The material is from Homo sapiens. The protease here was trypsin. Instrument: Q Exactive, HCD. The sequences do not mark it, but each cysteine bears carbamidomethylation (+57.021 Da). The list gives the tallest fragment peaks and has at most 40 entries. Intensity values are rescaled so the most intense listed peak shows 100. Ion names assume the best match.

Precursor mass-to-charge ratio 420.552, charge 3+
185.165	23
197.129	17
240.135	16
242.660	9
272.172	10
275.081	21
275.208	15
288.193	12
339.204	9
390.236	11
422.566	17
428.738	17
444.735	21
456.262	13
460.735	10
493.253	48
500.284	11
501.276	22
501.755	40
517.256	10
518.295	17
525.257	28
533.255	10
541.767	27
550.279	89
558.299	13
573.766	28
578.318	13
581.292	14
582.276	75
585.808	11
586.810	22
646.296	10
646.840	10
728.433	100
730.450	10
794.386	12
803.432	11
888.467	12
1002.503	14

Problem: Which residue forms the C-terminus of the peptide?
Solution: K (lysine).

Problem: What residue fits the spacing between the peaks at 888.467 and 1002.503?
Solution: The spacing comes out at 114.036. That corresponds to asparagine (N), residue mass 114.043.

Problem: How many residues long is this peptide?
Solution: Number of residues: 11.

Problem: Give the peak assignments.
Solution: 390.236 (y3 +KDK) | 518.295 (y4 +Q) | 728.433 (y6 +PI) | 888.467 (y7 +C) | 444.735 (y7^2) | 1002.503 (y8 +N) | 501.755 (y8^2) | 558.299 (y9^2 +I) | 586.810 (y10^2 +G) | 500.284 (y4-18) | 240.135 (b3-18) | 339.204 (internal PIQ)

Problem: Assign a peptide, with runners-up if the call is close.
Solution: SGINCPIQKDK
Estimated confidence: 0.99